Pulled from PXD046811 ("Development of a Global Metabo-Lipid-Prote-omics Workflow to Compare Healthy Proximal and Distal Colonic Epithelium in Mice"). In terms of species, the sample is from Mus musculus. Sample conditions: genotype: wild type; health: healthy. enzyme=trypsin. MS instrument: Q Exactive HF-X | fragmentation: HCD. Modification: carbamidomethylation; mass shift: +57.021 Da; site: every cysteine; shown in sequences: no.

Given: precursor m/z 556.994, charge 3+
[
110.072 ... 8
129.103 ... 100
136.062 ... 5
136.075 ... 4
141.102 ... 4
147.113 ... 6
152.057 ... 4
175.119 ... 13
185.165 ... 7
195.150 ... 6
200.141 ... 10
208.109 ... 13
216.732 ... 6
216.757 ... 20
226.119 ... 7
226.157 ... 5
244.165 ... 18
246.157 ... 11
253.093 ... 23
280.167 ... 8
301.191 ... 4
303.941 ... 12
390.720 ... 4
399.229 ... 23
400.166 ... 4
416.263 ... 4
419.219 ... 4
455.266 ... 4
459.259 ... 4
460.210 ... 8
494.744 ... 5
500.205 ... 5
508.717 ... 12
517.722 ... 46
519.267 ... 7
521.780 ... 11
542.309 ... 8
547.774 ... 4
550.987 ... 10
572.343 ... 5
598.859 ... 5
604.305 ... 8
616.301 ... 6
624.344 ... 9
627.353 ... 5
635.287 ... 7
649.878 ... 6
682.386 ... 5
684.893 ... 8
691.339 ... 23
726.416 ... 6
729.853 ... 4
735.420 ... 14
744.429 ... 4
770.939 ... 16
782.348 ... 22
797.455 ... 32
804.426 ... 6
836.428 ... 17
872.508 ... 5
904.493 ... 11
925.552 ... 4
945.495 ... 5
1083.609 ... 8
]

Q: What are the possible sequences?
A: {"KATATISAKPQITNPK": "near certain"}

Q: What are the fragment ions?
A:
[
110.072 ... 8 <?>
129.103 ... 100 <y1-H2O>
136.062 ... 5 <?>
136.075 ... 4 <?>
141.102 ... 4 <?>
147.113 ... 6 <y1>
152.057 ... 4 <?>
175.119 ... 13 <?>
185.165 ... 7 <?>
195.150 ... 6 <?>
200.141 ... 10 <b2>
208.109 ... 13 <?>
216.732 ... 6 <?>
216.757 ... 20 <?>
226.119 ... 7 <?>
226.157 ... 5 <y2-H2O>
244.165 ... 18 <y2>
246.157 ... 11 <?>
253.093 ... 23 <?>
280.167 ... 8 <?>
301.191 ... 4 <b3>
303.941 ... 12 <?>
390.720 ... 4 <y7-NH3++>
399.229 ... 23 <y7++>
400.166 ... 4 <?>
416.263 ... 4 <?>
419.219 ... 4 <?>
455.266 ... 4 <b5-H2O>
459.259 ... 4 <y4>
460.210 ... 8 <?>
494.744 ... 5 <?>
500.205 ... 5 <?>
508.717 ... 12 <?>
517.722 ... 46 <?>
519.267 ... 7 <?>
521.780 ... 11 <?>
542.309 ... 8 <y10++>
547.774 ... 4 <?>
550.987 ... 10 <parent-H2O+++>
572.343 ... 5 <y5>
598.859 ... 5 <y11++>
604.305 ... 8 <?>
616.301 ... 6 <?>
624.344 ... 9 <?>
627.353 ... 5 <?>
635.287 ... 7 <?>
649.878 ... 6 <?>
682.386 ... 5 <y6-H2O>
684.893 ... 8 <y13++>
691.339 ... 23 <?>
726.416 ... 6 <b8-H2O>
729.853 ... 4 <?>
735.420 ... 14 <y14++>
744.429 ... 4 <b8>
770.939 ... 16 <y15++>
782.348 ... 22 <?>
797.455 ... 32 <y7>
804.426 ... 6 <?>
836.428 ... 17 <?>
872.508 ... 5 <b9>
904.493 ... 11 <?>
925.552 ... 4 <y8>
945.495 ... 5 <?>
1083.609 ... 8 <y10>
]